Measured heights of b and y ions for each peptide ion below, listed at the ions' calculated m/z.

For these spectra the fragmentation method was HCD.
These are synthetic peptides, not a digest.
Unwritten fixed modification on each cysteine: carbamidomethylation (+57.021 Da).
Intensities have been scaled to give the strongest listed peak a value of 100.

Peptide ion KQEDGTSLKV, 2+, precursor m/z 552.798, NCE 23
118.086; 3 "y1"
246.181; 34 "y2"
257.161; 4 "b2"
359.265; 3 "y3"
386.203; 5 "b3"
446.297; 2 "y4"
488.751; 7 "y9 2+"
494.259; 19 "b9 2+"
501.230; 20 "b4"
604.366; 21 "y6"
659.299; 6 "b6"
719.393; 7 "y7"
746.332; 14 "b7"
848.436; 26 "y8"
859.416; 100 "b8"
976.495; 51 "y9"

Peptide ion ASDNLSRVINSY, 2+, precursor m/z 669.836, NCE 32
159.076; 21 "b2"
182.081; 46 "y1"
269.113; 66 "y2"
274.103; 6 "b3"
372.685; 10 "b7 2+"
383.156; 15 "y3"
388.146; 14 "b4"
422.220; 6 "b8 2+"
496.240; 2 "y4"
501.230; 13 "b5"
535.783; 3 "b10 2+"
588.262; 2 "b6"
744.363; 46 "b7"
751.410; 16 "y6"
838.442; 100 "y7"
843.432; 50 "b8"
951.526; 31 "y8"
956.516; 77 "b9"
1065.569; 28 "y9"
1070.559; 60 "b10"
1157.591; 13 "b11"
1180.596; 25 "y10"
1267.628; 4 "y11"

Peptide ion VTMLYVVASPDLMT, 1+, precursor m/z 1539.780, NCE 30
201.123; 12 "b2"
332.164; 13 "b3"
445.248; 48 "b4"
576.270; 58 "y5"
608.311; 100 "b5"
707.380; 84 "b6"
806.448; 18 "b7"

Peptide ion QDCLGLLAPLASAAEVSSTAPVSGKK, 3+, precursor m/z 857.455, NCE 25
147.113; 7 "y1"
244.093; 13 "b2"
404.123; 21 "b3"
481.269; 4 "y10 2+"
517.208; 9 "b4"
530.803; 4 "y11 2+"
574.229; 6 "b5"
615.382; 12 "y6"
686.420; 6 "y7"
687.313; 12 "b6"
745.396; 7 "y16 2+"
787.467; 4 "y8"
800.397; 14 "b7"
850.465; 81 "y18 2+"
874.499; 12 "y9"
885.983; 100 "y19 2+"
942.525; 81 "y20 2+"
961.531; 32 "y10"
999.068; 25 "y21 2+"
1027.578; 75 "y22 2+"
1060.600; 13 "y11"
1081.571; 6 "b10"
1084.120; 17 "y23 2+"
1164.136; 18 "y24 2+"
1221.649; 6 "y25 2+"
1260.679; 9 "y13"
1331.717; 5 "y14"

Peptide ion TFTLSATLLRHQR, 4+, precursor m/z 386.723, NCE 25
175.119; 13 "y1"
249.123; 18 "b2"
308.523; 8 "y7 3+"
350.171; 7 "b3"
355.214; 35 "y5 2+"
411.756; 56 "y6 2+"
462.280; 84 "y7 2+"
497.799; 42 "y8 2+"
541.315; 100 "y9 2+"
597.857; 17 "y10 2+"
648.381; 3 "y11 2+"

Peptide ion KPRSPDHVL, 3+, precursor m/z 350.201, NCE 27
132.102; 21 "y1"
231.170; 13 "y2"
235.148; 5 "b4 2+"
341.188; 4 "b6 2+"
409.717; 71 "b7 2+"
459.251; 7 "b8 2+"
460.751; 100 "y8 2+"
681.368; 10 "b6"
818.427; 3 "b7"

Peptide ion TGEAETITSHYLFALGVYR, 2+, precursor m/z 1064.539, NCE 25
159.076; 5 "b2"
175.119; 11 "y1"
338.182; 23 "y2"
359.156; 7 "b4"
437.251; 7 "y3"
488.199; 26 "b5"
494.272; 46 "y4"
589.246; 10 "b6"
607.356; 10 "y5"
678.393; 32 "y6"
702.330; 11 "b7"
803.378; 10 "b8"
820.943; 38 "y14 2+"
825.462; 64 "y7"
885.465; 29 "y15 2+"
890.410; 13 "b9"
920.983; 72 "y16 2+"
938.546; 46 "y8"
1027.469; 30 "b10"
1101.609; 67 "y9"
1190.532; 39 "b11"
1238.668; 62 "y10"
1303.616; 24 "b12"
1325.700; 61 "y11"
1426.748; 100 "y12"
1450.685; 24 "b13"
1539.832; 37 "y13"
1634.806; 12 "b15"
1640.880; 25 "y14"

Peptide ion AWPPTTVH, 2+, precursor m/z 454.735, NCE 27
156.077; 75 "y1"
258.124; 31 "b2"
277.650; 14 "y5 2+"
326.177; 100 "y6 2+"
554.293; 24 "y5"
651.346; 77 "y6"

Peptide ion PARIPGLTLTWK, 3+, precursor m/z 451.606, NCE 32
147.113; 30 "y1"
163.103; 3 "b3 2+"
169.097; 2 "b2"
219.645; 6 "b4 2+"
268.171; 4 "b5 2+"
274.166; 2 "y4 2+"
296.682; 25 "b6 2+"
324.689; 2 "y5 2+"
325.198; 26 "b3"
333.192; 46 "y2"
353.224; 8 "b7 2+"
403.748; 15 "b8 2+"
434.240; 53 "y3"
438.282; 27 "b4"
458.269; 4 "y8 2+"
460.290; 3 "b9 2+"
510.814; 3 "b10 2+"
547.324; 28 "y4"
592.357; 100 "b6"
592.861; 6 "y10 2+"
628.380; 41 "y11 2+"
648.372; 43 "y5"
705.441; 36 "b7"
761.456; 5 "y6"
806.488; 17 "b8"
818.477; 8 "y7"
915.530; 3 "y8"
919.572; 4 "b9"
1020.620; 4 "b10"
1028.614; 1 "y9"

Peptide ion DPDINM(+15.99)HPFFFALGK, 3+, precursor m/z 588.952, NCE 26
147.113; 12 "y1"
204.134; 20 "y2"
213.087; 30 "b2"
317.218; 6 "y3"
328.114; 57 "b3"
388.255; 6 "y4"
415.234; 5 "y7 2+"
420.171; 8 "b7 2+"
441.198; 9 "b4"
463.760; 54 "y8 2+"
532.290; 14 "y9 2+"
535.324; 6 "y5"
605.807; 20 "y10 2+"
615.766; 3 "b10 2+"
662.829; 94 "y11 2+"
682.392; 15 "y6"
689.300; 4 "b11 2+"
702.276; 3 "b6"
719.371; 47 "y12 2+"
776.884; 100 "y13 2+"
825.411; 10 "y14 2+"
829.461; 9 "y7"
839.335; 10 "b7"
926.513; 37 "y8"
1063.572; 4 "y9"

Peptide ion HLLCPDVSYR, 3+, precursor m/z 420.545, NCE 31
175.119; 34 "y1"
213.111; 2 "y3 2+"
251.150; 54 "b2"
262.636; 2 "b4 2+"
320.158; 6 "y5 2+"
338.182; 18 "y2"
364.234; 30 "b3"
368.685; 12 "y6 2+"
425.214; 76 "y3"
524.265; 100 "b4"
524.283; 100 "y4"
639.310; 32 "y5"
736.345; 34 "b6"
736.362; 34 "y6"